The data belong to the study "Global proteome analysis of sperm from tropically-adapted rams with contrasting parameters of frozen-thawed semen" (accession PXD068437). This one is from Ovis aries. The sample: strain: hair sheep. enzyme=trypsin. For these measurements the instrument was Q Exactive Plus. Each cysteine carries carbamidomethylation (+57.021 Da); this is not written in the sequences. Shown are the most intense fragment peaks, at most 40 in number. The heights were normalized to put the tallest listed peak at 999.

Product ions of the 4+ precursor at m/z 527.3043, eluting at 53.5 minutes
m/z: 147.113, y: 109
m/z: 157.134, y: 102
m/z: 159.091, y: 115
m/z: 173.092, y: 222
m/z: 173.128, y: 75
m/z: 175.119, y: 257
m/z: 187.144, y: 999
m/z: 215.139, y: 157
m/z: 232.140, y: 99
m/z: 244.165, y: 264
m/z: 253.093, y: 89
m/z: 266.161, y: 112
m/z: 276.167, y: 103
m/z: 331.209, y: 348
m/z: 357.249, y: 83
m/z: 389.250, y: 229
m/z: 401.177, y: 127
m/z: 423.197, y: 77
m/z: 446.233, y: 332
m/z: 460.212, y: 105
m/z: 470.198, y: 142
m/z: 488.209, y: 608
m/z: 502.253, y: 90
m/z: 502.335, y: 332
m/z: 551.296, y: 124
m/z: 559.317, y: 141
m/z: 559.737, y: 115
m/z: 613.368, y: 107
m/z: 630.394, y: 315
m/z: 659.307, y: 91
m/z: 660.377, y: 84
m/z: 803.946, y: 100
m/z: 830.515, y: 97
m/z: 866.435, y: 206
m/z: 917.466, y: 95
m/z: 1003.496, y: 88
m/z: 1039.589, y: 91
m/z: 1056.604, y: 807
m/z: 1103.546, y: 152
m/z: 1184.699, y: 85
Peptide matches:
  TLTALGLDHKPESIQLITR [confident]
Bonds covered: 10 of 18 | Measured neutral mass: 2105.188 Da
Fragment assignments: 173.092 int. TA | 175.119 y1 | 187.144 a2 | 215.139 b2 | 253.093 int. DH | 266.161 int. HK | 276.167 y2 | 389.250 y3 | 423.197 int. GLDH | 502.335 y4 | 613.368 y5-NH3 | 630.394 y5 | 803.946 y14++ | 830.515 y7 | 1056.604 y9 | 1184.699 y10
Likely co-fragmented peptide: RDESPPLAHWQETLDVGR, charge 4, m/z 527.27; its peaks: 232.140 y2 | 331.209 y3 | 401.177 b3 | 446.233 y4 | 488.209 b4 | 559.317 y5 | 866.435 b8 | 917.466 y8 | 1003.496 b9 | 1103.546 y9